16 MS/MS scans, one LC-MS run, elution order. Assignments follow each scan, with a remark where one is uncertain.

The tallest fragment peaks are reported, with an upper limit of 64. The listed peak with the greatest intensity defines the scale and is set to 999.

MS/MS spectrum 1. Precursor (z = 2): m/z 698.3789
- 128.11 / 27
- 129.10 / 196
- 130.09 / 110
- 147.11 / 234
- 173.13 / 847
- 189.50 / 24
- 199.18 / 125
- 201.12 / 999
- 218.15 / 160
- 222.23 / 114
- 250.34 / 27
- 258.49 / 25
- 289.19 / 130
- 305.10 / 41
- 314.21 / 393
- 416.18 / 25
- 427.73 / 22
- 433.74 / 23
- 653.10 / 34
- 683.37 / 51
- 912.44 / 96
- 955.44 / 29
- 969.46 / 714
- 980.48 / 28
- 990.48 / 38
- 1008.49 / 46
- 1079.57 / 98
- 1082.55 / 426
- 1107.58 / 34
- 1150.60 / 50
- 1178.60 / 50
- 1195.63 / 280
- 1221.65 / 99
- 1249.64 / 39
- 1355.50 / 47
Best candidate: TVIIGGGDTATVAAK plus a sodium ion in place of a proton (+21.982 Da), site not determined
Conf.: 90%
Next best: n/a
Organism: Sordaria macrospora
What each peak is: 147.11 [y1], 218.15 [y2], 289.19 [y3], 912.44 [y10], 969.46 [y11], 1082.55 [y12], 1195.63 [y13], 201.12 [b2], 314.21 [b3], 1008.49 [b11], 1107.58 [b12], 1178.60 [b13], 1249.64 [b14], 129.10 [y1-H2O], 130.09 [y1-NH3], 990.48 [b11-H2O], 173.13 [a2], 1079.57 [a12], 1150.60 [a13], 1221.65 [a14]

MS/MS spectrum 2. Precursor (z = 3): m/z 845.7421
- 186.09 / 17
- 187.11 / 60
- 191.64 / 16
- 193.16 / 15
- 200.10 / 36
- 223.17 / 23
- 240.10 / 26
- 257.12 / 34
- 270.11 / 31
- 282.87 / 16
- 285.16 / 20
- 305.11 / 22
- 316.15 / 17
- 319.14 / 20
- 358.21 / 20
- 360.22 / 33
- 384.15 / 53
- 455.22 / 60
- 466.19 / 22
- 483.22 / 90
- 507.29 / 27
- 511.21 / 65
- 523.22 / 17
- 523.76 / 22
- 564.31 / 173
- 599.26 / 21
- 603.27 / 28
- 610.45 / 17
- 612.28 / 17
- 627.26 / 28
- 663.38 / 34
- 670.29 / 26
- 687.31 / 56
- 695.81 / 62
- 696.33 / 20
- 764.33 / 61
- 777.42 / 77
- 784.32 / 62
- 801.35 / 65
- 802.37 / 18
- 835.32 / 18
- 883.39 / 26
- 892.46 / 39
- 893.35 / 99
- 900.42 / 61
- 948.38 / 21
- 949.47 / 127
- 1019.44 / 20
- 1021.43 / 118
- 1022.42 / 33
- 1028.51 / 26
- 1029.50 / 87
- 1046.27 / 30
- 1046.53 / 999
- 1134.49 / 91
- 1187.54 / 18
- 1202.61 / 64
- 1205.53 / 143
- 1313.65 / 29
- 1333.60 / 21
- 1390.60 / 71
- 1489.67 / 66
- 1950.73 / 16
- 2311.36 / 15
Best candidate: none found

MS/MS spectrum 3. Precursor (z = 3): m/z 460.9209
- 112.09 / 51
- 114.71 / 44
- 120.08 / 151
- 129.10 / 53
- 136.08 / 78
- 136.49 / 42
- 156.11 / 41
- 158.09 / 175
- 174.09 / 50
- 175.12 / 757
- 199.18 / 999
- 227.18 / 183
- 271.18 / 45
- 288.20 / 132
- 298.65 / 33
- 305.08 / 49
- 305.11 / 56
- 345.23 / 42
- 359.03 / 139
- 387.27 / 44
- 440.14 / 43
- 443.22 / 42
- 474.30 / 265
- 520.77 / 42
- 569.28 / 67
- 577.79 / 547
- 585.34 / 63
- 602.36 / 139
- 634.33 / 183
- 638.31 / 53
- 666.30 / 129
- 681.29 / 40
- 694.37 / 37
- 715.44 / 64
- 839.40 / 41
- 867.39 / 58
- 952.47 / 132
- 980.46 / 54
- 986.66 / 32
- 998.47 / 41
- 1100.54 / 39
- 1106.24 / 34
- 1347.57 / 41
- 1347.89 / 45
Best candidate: LINSSEIQSVLR plus a sodium ion in place of a proton (+21.982 Da), site not determined
Conf.: 90%
Next best: n/a
Organism: Sordaria macrospora
What each peak is: 175.12 [y1], 288.20 [y2], 387.27 [y3], 474.30 [y4], 602.36 [y5], 715.44 [y6], 520.77 [y9 2+], 577.79 [y10 2+], 634.33 [y11 2+], 227.18 [b2], 158.09 [y1-NH3], 271.18 [y2-NH3], 585.34 [y5-NH3], 569.28 [y10-NH3 2+], 199.18 [a2], 440.14 [NSSE[+21.9819] internal], 112.09 [R-NH3 immonium]

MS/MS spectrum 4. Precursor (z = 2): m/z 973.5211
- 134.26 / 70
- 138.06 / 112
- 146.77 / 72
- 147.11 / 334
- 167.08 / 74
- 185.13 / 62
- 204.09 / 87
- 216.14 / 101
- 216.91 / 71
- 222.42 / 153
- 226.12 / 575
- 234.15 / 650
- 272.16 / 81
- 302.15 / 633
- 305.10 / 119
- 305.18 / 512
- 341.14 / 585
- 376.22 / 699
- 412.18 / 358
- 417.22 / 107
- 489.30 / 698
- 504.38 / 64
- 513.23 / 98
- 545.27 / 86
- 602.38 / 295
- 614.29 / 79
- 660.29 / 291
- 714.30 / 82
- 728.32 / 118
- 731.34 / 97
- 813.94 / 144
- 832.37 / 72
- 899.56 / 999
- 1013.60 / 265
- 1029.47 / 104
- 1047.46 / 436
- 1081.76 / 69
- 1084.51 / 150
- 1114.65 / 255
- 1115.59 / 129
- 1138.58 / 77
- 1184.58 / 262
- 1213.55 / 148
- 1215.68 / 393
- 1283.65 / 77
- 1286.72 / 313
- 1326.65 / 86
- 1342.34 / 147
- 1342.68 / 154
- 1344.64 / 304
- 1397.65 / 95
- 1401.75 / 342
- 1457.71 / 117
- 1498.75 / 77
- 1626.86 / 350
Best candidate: [+27.9949]-YKPQDATTNPSLILAASK
Conf.: 90%
Next best: n/a
Mods: formylation on the N-terminus | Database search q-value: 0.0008 | Organism: Sordaria macrospora | Residues the ladder does not order: Y1-K2, P10-L12
What each peak is: 147.11 [y1], 234.15 [y2], 305.18 [y3], 376.22 [y4], 489.30 [y5], 602.38 [y6], 899.56 [y9], 1013.60 [y10], 1114.65 [y11], 1215.68 [y12], 1286.72 [y13], 1401.75 [y14], 1626.86 [y16], 813.94 [y16 2+], 417.22 [b3], 545.27 [b4], 660.29 [b5], 731.34 [b6], 832.37 [b7], 1047.46 [b9], 1344.64 [b12], 1457.71 [b13], 216.14 [y2-H2O], 302.15 [b2-H2O], 714.30 [b6-NH3], 1029.47 [b9-H2O], 1213.55 [b11-H2O], 1326.65 [b12-H2O], 185.13 [LA internal], 226.12 [PQ internal], 341.14 [PQD internal], 412.18 [PQDA internal], 513.23 [PQDAT internal]

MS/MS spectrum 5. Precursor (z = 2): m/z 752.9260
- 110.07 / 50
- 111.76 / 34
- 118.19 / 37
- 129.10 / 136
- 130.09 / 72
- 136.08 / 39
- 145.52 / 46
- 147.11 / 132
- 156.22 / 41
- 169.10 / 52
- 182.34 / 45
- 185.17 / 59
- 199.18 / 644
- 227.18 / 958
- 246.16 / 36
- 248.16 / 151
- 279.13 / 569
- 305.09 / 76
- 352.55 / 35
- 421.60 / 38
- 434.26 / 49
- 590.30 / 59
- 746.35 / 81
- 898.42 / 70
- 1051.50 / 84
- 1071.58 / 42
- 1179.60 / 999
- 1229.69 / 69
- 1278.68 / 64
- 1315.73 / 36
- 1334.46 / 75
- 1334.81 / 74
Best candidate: LLVPAINVNDSVTK with a sodium ion in place of a proton (+21.982 Da) (unlocalised)
Conf.: 40%
Next best: n/a
What each peak is: 147.11 [y1], 248.16 [y2], 434.26 [y4], 898.42 [y8], 1179.60 [y11], 590.30 [y11 2+], 1278.68 [y12], 227.18 [b2], 1071.58 [b10], 129.10 [y1-H2O], 130.09 [y1-NH3], 199.18 [a2], 169.10 [PA internal]

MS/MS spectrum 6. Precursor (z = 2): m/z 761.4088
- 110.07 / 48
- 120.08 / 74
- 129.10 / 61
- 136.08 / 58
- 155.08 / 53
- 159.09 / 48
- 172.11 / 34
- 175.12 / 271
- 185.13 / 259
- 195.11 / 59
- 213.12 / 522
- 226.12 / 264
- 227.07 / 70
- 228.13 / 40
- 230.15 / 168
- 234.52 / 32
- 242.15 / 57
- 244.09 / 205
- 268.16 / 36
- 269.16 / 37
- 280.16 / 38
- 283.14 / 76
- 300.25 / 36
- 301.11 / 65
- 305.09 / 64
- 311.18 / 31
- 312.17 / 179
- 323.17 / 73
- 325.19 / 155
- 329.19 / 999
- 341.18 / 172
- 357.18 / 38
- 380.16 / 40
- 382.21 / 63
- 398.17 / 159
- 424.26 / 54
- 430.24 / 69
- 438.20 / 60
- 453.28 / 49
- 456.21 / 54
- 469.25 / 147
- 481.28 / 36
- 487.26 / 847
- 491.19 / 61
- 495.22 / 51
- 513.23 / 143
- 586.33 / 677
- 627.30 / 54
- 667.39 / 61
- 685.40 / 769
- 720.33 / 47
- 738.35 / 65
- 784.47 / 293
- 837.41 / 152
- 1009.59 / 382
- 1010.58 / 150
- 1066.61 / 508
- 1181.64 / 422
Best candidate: [+27.9949]-ALQDGPQVVVGTPGR
Conf.: 85%
Next best: n/a
Mods: formylation on the N-terminus | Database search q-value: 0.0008 | Organism: Sordaria macrospora | Residues the ladder does not order: A1-L2, P6-Q7, P13-G14
What each peak is: 175.12 [y1], 329.19 [y3], 430.24 [y4], 487.26 [y5], 586.33 [y6], 685.40 [y7], 784.47 [y8], 1009.59 [y10], 1066.61 [y11], 1181.64 [y12], 213.12 [b2], 341.18 [b3], 456.21 [b4], 513.23 [b5], 738.35 [b7], 837.41 [b8], 312.17 [y3-NH3], 469.25 [y5-H2O], 667.39 [y7-H2O], 195.11 [b2-H2O], 323.17 [b3-H2O], 438.20 [b4-H2O], 495.22 [b5-H2O], 720.33 [b7-H2O], 185.13 [a2], 155.08 [GP internal], 226.12 [PQ internal], 228.13 [QV internal], 242.15 [LQ internal], 244.09 [QD internal], 283.14 [GPQ internal], 301.11 [QDG internal], 325.19 [PQV internal], 357.18 [LQD internal], 382.21 [GPQV internal], 398.17 [QDGP internal], 424.26 [PQVV internal]

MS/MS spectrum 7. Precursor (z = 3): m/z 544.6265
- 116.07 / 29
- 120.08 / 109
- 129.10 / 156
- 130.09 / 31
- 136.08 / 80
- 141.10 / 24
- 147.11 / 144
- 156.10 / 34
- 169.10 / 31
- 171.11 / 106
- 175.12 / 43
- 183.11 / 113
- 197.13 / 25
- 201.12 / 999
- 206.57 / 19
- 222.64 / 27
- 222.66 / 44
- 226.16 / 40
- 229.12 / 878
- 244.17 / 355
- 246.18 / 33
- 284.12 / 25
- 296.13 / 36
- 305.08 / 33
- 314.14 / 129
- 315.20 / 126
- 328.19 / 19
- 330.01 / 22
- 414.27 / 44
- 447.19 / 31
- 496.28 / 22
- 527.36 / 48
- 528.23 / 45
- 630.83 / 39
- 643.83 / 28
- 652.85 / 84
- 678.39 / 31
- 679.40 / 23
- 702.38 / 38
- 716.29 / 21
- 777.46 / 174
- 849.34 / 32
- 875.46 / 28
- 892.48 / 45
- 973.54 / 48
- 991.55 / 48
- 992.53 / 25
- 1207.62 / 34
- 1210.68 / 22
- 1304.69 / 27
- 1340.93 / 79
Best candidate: not identified

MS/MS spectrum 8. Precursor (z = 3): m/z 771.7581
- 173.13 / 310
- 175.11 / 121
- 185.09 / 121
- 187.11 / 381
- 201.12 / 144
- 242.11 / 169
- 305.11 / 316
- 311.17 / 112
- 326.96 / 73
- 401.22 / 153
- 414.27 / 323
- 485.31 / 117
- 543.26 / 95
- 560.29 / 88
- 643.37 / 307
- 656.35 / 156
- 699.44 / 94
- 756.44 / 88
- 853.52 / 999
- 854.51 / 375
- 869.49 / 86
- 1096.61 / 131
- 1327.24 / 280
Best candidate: QFGINITISIENEPLGTAGPLK selected as M+1
Conf.: 90%
Next best: n/a
Mods: none | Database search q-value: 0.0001 | Organism: Sordaria macrospora | Residues the ladder does not order: Q1-N5, I6-E11, N12-E13, P14-L15, G16-T17, G19-K22
What each peak is: 414.27 [y4], 485.31 [y5], 643.37 [y7], 853.52 [y9], 1096.61 [y11], 560.29 [b5], 543.26 [b5-NH3], 656.35 [b6-NH3], 869.49 [b8-H2O], 173.13 [IS-CO internal], 201.12 [IS internal]

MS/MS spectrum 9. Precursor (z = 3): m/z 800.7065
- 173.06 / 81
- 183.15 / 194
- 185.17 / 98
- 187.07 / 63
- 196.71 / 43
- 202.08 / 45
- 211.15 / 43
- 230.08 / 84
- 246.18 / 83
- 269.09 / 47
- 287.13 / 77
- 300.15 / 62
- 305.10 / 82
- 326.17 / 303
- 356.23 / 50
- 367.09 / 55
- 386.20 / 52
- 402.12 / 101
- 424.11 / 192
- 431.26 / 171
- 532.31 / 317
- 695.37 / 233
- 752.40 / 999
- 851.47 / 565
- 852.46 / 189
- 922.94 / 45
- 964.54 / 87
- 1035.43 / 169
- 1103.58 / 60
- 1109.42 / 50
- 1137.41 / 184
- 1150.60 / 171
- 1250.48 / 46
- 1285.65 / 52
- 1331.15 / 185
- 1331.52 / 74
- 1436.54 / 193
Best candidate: GDNDPLDVC[+57.0215]EIGELVGYTGQVK with a sodium ion in place of a proton (+21.982 Da) (unlocalised)
Conf.: 90%
Next best: n/a
Organism: Sordaria macrospora
What each peak is: 246.18 [y2], 431.26 [y4], 532.31 [y5], 695.37 [y6], 752.40 [y7], 851.47 [y8], 964.54 [y9], 1150.60 [y11], 173.06 [b2], 424.11 [b4], 1137.41 [b10], 1250.48 [b11], 1436.54 [b13], 356.23 [y3-H2O], 269.09 [b3-H2O], 1109.42 [a10], 183.15 [PL-CO internal], 187.07 [GE internal], 202.08 [DN-CO internal], 211.15 [PL internal], 230.08 [DN internal], 287.13 [TGQ internal], 300.15 [EIG internal], 326.17 [PLD internal], 367.09 [DND[+21.9819] internal]

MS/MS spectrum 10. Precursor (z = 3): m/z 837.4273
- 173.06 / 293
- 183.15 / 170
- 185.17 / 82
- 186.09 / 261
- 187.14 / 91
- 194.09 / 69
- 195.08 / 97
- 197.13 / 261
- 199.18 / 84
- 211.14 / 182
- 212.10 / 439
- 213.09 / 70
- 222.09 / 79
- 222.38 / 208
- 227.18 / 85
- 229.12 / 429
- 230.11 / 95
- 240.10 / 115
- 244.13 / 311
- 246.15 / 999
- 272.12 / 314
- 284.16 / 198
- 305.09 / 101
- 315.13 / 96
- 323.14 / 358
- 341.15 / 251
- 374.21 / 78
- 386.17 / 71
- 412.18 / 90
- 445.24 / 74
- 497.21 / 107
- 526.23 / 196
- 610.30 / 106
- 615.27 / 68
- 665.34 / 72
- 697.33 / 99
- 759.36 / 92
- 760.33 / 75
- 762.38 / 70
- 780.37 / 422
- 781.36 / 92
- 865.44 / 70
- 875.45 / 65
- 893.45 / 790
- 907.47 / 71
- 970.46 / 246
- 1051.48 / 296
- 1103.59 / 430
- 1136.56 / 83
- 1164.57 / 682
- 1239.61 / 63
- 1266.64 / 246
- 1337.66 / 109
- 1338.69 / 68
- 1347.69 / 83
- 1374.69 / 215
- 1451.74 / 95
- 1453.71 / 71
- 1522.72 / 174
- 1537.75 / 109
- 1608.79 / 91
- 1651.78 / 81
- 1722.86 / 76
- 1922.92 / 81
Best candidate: DGVPVSPFHDIPLYANAEQTILN
Conf.: 90%
Next best: n/a
Mods: none | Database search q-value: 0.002 | Organism: Sordaria macrospora | Termini: one end was not made by the enzyme | Residues the ladder does not order: D1-G2, P4-D10, P12-L13, A17-E18, Q19-I21, L22-N23
What each peak is: 246.15 [y2], 1136.56 [y10], 173.06 [b2], 272.12 [b3], 1051.48 [b10], 1164.57 [b11], 1374.69 [b13], 1537.75 [b14], 1608.79 [b15], 1722.86 [b16], 1922.92 [b18], 229.12 [y2-NH3], 244.13 [a3], 284.16 [PVS internal], 315.13 [NAE internal], 374.21 [PLY internal], 386.17 [ANAE internal], 445.24 [PLYA internal], 610.30 [PFHDI internal]

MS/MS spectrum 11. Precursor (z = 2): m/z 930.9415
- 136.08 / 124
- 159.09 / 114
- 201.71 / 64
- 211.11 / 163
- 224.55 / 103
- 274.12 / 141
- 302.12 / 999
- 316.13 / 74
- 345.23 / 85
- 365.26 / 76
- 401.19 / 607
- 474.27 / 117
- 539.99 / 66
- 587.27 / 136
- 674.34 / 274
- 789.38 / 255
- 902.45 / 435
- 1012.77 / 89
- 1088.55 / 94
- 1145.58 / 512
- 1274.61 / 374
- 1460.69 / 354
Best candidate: [+27.9949]-C[+57.0215]LVWEGSVLDAEEGIR
Conf.: 90%
Next best: n/a
Mods: formylation on the N-terminus and carbamidomethylation on C1 | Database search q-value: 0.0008 | Organism: Sordaria macrospora | Residues the ladder does not order: C1-L2, S7-V8, A11-E12, G14-R16
What each peak is: 345.23 [y3], 474.27 [y4], 674.34 [y6], 789.38 [y7], 902.45 [y8], 1088.55 [y10], 1145.58 [y11], 1274.61 [y12], 1460.69 [y13], 302.12 [b2], 401.19 [b3], 587.27 [b4], 274.12 [a2], 316.13 [WE internal], 159.09 [W immonium]

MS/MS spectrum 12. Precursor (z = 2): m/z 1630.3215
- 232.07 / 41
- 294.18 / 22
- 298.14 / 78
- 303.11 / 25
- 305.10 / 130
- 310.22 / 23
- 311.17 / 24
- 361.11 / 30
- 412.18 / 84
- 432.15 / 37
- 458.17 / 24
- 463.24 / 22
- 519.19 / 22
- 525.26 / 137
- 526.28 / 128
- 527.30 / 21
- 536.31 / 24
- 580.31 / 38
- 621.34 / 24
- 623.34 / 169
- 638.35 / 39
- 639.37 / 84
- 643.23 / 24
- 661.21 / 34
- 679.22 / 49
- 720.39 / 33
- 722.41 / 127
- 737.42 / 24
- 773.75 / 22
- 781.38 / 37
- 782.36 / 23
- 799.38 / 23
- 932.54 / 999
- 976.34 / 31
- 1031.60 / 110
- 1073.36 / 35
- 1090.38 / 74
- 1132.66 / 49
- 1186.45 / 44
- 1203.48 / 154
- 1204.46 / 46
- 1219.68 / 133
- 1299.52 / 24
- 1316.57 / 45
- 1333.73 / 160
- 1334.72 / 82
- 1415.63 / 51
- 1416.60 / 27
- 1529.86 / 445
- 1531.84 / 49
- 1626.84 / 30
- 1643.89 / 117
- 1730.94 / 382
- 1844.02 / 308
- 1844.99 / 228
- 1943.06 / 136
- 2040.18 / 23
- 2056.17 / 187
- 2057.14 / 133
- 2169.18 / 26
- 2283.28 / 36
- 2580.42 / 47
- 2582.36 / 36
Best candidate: AC[+57.0215]AESC[+57.0215]PEANILVISNPVNSTVPIVSEIFK selected as M+1
Conf.: 99%
Next best: n/a
Mods: carbamidomethylation on C2 and carbamidomethylation on C6 | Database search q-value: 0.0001 | Organism: Sordaria macrospora | Residues the ladder does not order: A1-C2, P7-A9, P17-V18, P23-I24, E27-I28, F29-K30
What each peak is: 294.18 [y2], 536.31 [y4], 623.34 [y5], 722.41 [y6], 932.54 [y8], 1031.60 [y9], 1132.66 [y10], 1219.68 [y11], 1333.73 [y12], 1529.86 [y14], 1643.89 [y15], 1730.94 [y16], 1844.02 [y17], 1943.06 [y18], 2056.17 [y19], 2283.28 [y21], 2580.42 [y24], 232.07 [b2], 303.11 [b3], 432.15 [b4], 519.19 [b5], 679.22 [b6], 976.34 [b9], 1090.38 [b10], 1203.48 [b11], 1316.57 [b12], 1415.63 [b13], 661.21 [b6-H2O], 1073.36 [b10-NH3], 1186.45 [b11-NH3], 1299.52 [b12-NH3], 298.14 [PEA internal], 311.17 [NPV internal], 361.11 [C[+57.0215]AE internal], 412.18 [PEAN internal], 458.17 [C[+57.0215]PEA internal], 525.26 [PEANI internal], 638.35 [PEANIL internal], 639.37 [PIVSEI internal]

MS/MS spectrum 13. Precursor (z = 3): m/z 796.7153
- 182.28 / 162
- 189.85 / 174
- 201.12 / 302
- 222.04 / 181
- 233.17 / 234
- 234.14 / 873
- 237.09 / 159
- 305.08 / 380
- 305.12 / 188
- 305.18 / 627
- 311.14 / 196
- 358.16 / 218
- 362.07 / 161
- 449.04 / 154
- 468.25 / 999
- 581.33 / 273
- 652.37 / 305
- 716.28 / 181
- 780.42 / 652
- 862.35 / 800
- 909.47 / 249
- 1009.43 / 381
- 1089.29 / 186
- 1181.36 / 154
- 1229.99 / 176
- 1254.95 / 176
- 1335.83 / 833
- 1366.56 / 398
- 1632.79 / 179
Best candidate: [+27.9949]-FEGDKEQFLEDLEQALYASK
Conf.: 85%
Next best: n/a
Mods: formylation on the N-terminus | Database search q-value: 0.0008 | Organism: Sordaria macrospora | Residues the ladder does not order: F1-E2, G3-Q7, L9-D11, S19-K20
What each peak is: 234.14 [y2], 305.18 [y3], 468.25 [y4], 581.33 [y5], 652.37 [y6], 780.42 [y7], 909.47 [y8], 305.12 [b2], 862.35 [b7], 1009.43 [b8], 1366.56 [b11], 716.28 [b6-H2O], 358.16 [LED internal]

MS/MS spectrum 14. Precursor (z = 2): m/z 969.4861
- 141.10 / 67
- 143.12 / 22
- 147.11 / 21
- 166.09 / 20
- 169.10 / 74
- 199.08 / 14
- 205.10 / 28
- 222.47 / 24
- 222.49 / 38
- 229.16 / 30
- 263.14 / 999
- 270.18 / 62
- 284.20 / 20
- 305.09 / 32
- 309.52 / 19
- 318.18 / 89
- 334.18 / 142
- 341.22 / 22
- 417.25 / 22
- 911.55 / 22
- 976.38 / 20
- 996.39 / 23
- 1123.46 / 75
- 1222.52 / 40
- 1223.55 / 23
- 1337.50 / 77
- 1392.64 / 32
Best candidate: GFLVC[+57.0215]NSNC[+57.0215]AVIGLVAPF
Conf.: 99%
Next best: n/a
Mods: carbamidomethylation on C5 and carbamidomethylation on C9 | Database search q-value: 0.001 | Organism: Sordaria macrospora | Termini: one end was not made by the enzyme | Residues the ladder does not order: G1-F2, C5-A10, I12-G13, L14-V15
What each peak is: 166.09 [y1], 263.14 [y2], 334.18 [y3], 205.10 [b2], 318.18 [b3], 417.25 [b4], 1123.46 [b10], 1222.52 [b11], 1392.64 [b13], 141.10 [AP-CO internal], 169.10 [AP internal], 270.18 [VIG internal], 284.20 [AVI internal], 341.22 [AVIG internal]

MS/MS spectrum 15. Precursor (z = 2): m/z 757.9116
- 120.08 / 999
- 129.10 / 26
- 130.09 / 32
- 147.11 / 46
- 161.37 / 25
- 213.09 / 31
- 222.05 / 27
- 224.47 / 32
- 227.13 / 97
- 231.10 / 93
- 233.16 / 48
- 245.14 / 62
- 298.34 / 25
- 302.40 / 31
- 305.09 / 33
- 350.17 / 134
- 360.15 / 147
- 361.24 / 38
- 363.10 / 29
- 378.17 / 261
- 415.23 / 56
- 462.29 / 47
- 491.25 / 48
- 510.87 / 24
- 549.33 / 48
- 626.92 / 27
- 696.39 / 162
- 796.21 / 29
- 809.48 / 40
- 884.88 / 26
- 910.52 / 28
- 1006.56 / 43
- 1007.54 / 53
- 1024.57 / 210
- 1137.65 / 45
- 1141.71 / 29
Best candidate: [+27.9949]-TTFINTLFSTTIK
Conf.: 85%
Next best: n/a
Mods: formylation on the N-terminus | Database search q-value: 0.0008 | Organism: Sordaria macrospora | Residues the ladder does not order: T1-T2, T11-I12
What each peak is: 147.11 [y1], 361.24 [y3], 462.29 [y4], 549.33 [y5], 696.39 [y6], 809.48 [y7], 910.52 [y8], 1024.57 [y9], 1137.65 [y10], 231.10 [b2], 378.17 [b3], 491.25 [b4], 129.10 [y1-H2O], 130.09 [y1-NH3], 1006.56 [y9-H2O], 1007.54 [y9-NH3], 213.09 [b2-H2O], 360.15 [b3-H2O], 350.17 [a3], 120.08 [F immonium]

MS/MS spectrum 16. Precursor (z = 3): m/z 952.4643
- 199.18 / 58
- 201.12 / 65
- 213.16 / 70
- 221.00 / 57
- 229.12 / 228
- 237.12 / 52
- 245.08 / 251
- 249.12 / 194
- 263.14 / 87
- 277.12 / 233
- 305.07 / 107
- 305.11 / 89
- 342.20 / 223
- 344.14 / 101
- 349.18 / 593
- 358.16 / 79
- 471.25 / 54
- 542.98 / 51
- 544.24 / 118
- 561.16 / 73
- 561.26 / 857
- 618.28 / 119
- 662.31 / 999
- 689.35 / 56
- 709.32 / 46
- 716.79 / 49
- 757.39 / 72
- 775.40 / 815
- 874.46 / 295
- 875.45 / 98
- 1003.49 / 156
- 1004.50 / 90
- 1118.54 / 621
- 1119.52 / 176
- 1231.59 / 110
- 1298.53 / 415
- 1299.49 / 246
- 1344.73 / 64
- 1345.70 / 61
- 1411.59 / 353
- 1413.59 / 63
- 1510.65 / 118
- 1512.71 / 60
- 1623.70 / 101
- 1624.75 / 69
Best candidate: FEFGLDEETDDIVLIDEVLTPDSSR selected as M+1
Conf.: 99%
Next best: n/a
Mods: none | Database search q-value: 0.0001 | Organism: Sordaria macrospora | Residues the ladder does not order: F1-E2, F3-D6, E7-D11, P21-D22, S23-R25
What each peak is: 349.18 [y3], 561.26 [y5], 662.31 [y6], 775.40 [y7], 874.46 [y8], 1003.49 [y9], 1118.54 [y10], 1231.59 [y11], 1344.73 [y12], 277.12 [b2], 709.32 [b6], 1298.53 [b11], 1411.59 [b12], 1510.65 [b13], 544.24 [y5-NH3], 757.39 [y7-H2O], 249.12 [a2], 201.12 [LD-CO internal], 213.16 [IV internal], 229.12 [LD internal], 245.08 [DE internal], 342.20 [LID internal], 344.14 [DDI internal], 358.16 [LDE internal], 471.25 [LIDE internal]

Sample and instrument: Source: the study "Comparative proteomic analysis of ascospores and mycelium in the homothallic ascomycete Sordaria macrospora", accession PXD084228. Sample from Sordaria macrospora. The sample: genotype: wild type; medium: SWG medium. The enzyme used for digestion was trypsin. Fragment spectra were generated by HCD and measured on Q Exactive HF.